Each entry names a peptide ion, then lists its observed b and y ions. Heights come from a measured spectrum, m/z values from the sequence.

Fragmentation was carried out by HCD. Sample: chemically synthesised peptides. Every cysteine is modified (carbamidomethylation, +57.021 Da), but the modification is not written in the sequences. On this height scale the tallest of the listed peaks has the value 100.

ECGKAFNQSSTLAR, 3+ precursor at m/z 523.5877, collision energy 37
175.119 34 y_1
246.156 27 y_2
290.081 6 b_2
347.102 1 b_3
359.240 33 y_3
404.176 1 b_7^2
460.288 48 y_4
475.197 1 b_4
546.234 3 b_5
547.320 100 y_5
611.831 2 y_11^2
634.352 93 y_6
640.341 4 y_12^2
693.302 4 b_6
720.357 2 y_13^2
762.410 17 y_7
807.345 3 b_7
876.453 10 y_8
1023.522 9 y_9
1094.559 8 y_10

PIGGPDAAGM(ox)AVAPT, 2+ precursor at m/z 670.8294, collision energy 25
217.118 100 y_2
288.155 23 y_3
537.267 2 b_6
608.304 2 b_7
662.318 2 y_7
679.341 3 b_8
883.398 2 b_10
954.435 7 b_11
1053.503 12 b_12
1124.541 30 b_13

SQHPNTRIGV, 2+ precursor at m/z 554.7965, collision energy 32
216.098 4 b_2
353.157 21 b_3
378.722 6 y_7^2
411.204 2 b_7^2
447.251 26 y_8^2
545.341 2 y_5
659.383 5 y_6
756.436 100 y_7
893.495 16 y_8

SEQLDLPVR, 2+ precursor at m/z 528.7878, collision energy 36
175.119 19 y_1
217.082 35 b_2
274.187 3 y_2
345.140 21 b_3
371.240 67 y_3
458.225 2 b_4
484.324 100 y_4
599.351 75 y_5
712.435 54 y_6
840.494 52 y_7

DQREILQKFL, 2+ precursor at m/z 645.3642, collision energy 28
132.102 1 y_1
244.093 2 b_2
279.170 30 y_2
378.206 4 b_6^2
400.194 2 b_3
407.265 24 y_3
442.235 5 b_7^2
506.283 8 b_8^2
523.821 1 y_8^2
529.237 5 b_4
535.324 4 y_4
579.817 100 b_9^2
587.851 38 y_9^2
642.321 24 b_5
648.408 3 y_5
755.405 45 b_6
883.463 81 b_7
1011.558 30 b_8

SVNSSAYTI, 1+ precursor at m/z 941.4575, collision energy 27
187.108 39 b_2
233.150 39 y_2
301.151 97 b_3
388.183 70 b_4
396.213 18 y_3
475.215 42 b_5
546.252 100 b_6
554.282 12 y_5
641.314 6 y_6
709.315 55 b_7
755.357 12 y_7
810.363 55 b_8

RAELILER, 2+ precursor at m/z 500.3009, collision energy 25
175.119 100 y_1
228.146 3 b_2
292.182 1 b_5^2
304.162 2 y_2
348.724 2 b_6^2
357.188 14 b_3
413.245 1 b_7^2
417.246 3 y_3
470.272 4 b_4
530.330 2 y_4
583.356 14 b_5
643.414 11 y_5
696.440 15 b_6
772.456 3 y_6
825.483 45 b_7
843.493 16 y_7

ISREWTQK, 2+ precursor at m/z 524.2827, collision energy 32
147.113 72 y_1
201.123 6 b_2
275.171 19 y_2
336.677 3 b_5^2
357.224 13 b_3
376.219 19 y_3
387.201 10 b_6^2
424.225 4 y_6^2
451.230 5 b_7^2
467.741 26 y_7^2
486.267 25 b_4
562.298 10 y_4
672.346 45 b_5
691.341 6 y_5
773.394 85 b_6
847.442 6 y_6
901.453 100 b_7
934.474 22 y_7

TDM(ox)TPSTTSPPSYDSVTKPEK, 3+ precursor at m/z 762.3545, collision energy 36
147.113 12 y_1
187.108 1 y_3^2
217.082 22 b_2
276.155 8 y_2
364.117 46 b_3
373.208 100 y_3
394.729 2 y_7^2
465.165 15 b_4
501.303 19 y_4
562.218 3 b_5
577.290 5 y_10^2
602.351 25 y_5
625.817 24 y_11^2
674.343 93 y_12^2
701.419 6 y_6
717.859 5 y_13^2
788.451 27 y_7
903.478 16 y_8
910.949 6 y_17^2
1066.542 14 y_9
1153.573 16 y_10
1250.626 38 y_11
1347.679 48 y_12
1434.711 9 y_13
1535.759 4 y_14
1636.807 1 y_15

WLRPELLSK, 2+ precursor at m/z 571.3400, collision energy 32
147.113 54 y_1
234.145 86 y_2
341.687 4 b_5^2
347.229 14 y_3
398.229 11 b_6^2
454.771 7 b_7^2
456.272 18 b_3
460.313 7 y_4
498.287 7 b_8^2
682.367 46 b_5
686.408 7 y_6
795.451 93 b_6
842.509 11 y_7
908.535 100 b_7
955.594 7 y_8
995.567 43 b_8

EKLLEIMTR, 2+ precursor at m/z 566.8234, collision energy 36
175.119 19 y_1
258.145 13 b_2
276.167 5 y_2
371.229 28 b_3
407.207 14 y_3
484.313 3 b_4
502.302 6 y_8^2
520.291 40 y_4
649.334 68 y_5
762.418 92 y_6
857.480 1 b_7
875.502 100 y_7